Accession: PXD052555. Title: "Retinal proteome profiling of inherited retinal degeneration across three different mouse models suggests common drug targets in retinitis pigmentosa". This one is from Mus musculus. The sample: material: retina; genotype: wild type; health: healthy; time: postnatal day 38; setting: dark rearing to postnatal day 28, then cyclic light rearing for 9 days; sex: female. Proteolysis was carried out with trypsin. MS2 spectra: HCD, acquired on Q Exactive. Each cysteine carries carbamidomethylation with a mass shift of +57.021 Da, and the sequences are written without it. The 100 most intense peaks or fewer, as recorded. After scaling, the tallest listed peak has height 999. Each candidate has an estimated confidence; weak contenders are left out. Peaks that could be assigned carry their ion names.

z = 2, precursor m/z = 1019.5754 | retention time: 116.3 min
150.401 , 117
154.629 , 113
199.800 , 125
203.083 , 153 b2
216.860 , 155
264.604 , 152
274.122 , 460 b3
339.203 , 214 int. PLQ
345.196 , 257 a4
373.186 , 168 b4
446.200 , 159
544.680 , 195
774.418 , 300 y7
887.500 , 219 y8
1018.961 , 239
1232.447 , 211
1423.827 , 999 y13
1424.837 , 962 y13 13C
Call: AMAVLEPLQVVITNFPAPK (highly likely)
Modifications: none | Chemical formula: C95H156N22O25S | Theoretical neutral mass: 2037.1333 Da | Share of listed intensity explained: 72% | Bond coverage: 6 of 18 | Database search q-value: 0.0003 | Source protein: Glutamine--tRNA ligase (Qars1, Q8BML9) | Residues: 568-586 | Protein's organism: Mus musculus